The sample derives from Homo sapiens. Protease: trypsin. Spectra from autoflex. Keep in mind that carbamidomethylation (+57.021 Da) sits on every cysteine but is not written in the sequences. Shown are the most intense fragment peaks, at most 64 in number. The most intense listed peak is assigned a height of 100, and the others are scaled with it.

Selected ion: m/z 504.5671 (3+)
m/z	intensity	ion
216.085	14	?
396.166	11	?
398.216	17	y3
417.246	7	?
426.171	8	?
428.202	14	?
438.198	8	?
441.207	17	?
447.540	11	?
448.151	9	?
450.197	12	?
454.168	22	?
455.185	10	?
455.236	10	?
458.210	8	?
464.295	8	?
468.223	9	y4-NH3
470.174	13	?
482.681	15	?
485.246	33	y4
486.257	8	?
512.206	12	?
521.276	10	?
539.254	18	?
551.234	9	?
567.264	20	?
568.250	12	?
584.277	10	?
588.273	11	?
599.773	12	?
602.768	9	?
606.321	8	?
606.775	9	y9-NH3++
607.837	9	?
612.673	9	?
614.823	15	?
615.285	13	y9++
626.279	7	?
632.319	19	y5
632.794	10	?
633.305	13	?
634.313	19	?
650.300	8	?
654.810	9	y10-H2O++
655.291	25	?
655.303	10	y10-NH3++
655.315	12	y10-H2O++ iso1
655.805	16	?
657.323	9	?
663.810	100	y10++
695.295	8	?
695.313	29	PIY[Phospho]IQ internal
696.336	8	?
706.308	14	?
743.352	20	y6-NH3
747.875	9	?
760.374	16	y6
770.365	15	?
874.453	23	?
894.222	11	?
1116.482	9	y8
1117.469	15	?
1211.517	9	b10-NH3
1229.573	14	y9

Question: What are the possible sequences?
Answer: GQPIY[Phospho]IQFSNHK (99%)

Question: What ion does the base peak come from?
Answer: At m/z 663.810: y10++, corresponding to the last 10 residues (PIYIQFSNHK), charge 2+.

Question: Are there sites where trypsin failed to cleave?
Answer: None.

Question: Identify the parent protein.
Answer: Polypyrimidine tract-binding protein 1 (PTBP1, P26599), residues 123 to 134.